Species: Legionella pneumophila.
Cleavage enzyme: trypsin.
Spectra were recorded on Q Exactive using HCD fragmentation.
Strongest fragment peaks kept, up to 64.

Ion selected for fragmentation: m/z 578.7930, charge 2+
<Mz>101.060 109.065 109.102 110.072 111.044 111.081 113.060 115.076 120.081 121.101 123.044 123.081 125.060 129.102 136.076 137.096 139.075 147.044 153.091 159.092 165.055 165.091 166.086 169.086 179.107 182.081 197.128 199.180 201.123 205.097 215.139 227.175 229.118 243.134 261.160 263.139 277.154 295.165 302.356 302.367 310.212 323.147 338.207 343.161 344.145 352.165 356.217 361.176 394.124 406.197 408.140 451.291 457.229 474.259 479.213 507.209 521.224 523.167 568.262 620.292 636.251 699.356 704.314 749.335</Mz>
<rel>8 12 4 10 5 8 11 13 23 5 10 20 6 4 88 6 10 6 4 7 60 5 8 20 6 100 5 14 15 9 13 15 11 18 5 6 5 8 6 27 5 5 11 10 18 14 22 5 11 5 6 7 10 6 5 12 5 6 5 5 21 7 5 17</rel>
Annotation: 182.081 (y1 +Y), 295.165 (y2 +I), 243.134 (b2 +EL), 356.217 (b3 +I), 699.356 (b6 +IDD), 277.154 (y2-18), 338.207 (b3-18), 451.291 (b4-18), 215.139 (a2), 344.145 (IDD internal), 394.124 (DDY internal), 457.229 (IIDD internal), 507.209 (IDDY internal), 136.076 (Imm-Y)
Proposed peptides:
1) ELIIDDYIY	confident
Calculated mass: 1155.5700 Da | Error: +1.3 ppm | Backbone bonds with an ion: 5 of 8 | Termini: one end was not made by the enzyme